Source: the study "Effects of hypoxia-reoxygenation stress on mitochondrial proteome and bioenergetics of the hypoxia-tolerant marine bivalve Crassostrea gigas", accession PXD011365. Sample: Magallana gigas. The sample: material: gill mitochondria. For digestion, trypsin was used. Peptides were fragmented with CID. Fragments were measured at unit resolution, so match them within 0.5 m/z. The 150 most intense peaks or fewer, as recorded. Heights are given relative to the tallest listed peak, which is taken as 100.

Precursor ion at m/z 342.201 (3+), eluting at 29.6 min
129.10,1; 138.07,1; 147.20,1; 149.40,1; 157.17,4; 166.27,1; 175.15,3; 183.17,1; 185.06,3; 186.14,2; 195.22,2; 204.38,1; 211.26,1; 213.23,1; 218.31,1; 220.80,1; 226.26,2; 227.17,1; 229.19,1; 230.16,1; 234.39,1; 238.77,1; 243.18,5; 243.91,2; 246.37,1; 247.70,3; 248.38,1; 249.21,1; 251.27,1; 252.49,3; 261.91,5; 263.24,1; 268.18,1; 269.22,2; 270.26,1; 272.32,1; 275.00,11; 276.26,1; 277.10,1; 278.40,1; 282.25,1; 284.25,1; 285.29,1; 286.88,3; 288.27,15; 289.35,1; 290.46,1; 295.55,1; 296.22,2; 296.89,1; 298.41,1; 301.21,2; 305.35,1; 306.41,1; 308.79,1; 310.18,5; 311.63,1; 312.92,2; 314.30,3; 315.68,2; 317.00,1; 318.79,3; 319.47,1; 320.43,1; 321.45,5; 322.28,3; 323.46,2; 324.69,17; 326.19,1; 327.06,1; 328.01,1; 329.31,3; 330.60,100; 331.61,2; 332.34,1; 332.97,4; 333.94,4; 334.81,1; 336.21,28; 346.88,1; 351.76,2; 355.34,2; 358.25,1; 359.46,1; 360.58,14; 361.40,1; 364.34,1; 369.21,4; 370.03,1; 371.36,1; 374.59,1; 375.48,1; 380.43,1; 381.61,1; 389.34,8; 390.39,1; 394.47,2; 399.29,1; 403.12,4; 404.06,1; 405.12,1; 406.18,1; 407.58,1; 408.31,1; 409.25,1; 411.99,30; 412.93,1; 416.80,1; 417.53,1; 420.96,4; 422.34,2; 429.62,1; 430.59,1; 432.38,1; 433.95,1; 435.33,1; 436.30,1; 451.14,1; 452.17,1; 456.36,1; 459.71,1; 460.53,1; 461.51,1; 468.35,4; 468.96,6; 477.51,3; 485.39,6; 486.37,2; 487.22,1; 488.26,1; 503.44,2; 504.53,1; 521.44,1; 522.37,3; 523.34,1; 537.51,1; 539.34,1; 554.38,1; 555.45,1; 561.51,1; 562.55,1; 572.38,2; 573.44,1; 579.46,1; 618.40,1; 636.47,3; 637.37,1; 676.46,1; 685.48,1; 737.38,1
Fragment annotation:
m/z 411.99: y7-18(2+)
m/z 336.21: precursor-18(3+)
m/z 288.27: y2
m/z 275.00: y7-18(3+)
m/z 389.34: y3
m/z 261.91: b5(2+)
m/z 369.21: b7(2+)
m/z 420.96: y7(2+)
m/z 522.37: b5
m/z 477.51: y8(2+)
m/z 636.47: b6
m/z 175.15: y1
m/z 185.06: b2
m/z 503.44: y4
m/z 390.39: y3+i
m/z 523.34: b5+i
m/z 637.37: b6+i
Leading candidate: ALHLSNTLR (high)
Modified residues: none; Chemical formula: C44H77N15O13; Calculated monoisotopic mass: 1023.5825 Da; Intensity explained: 29%; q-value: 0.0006; Measured neutral mass: 1023.581 Da; Order not fixed by the main ion series: H3-S5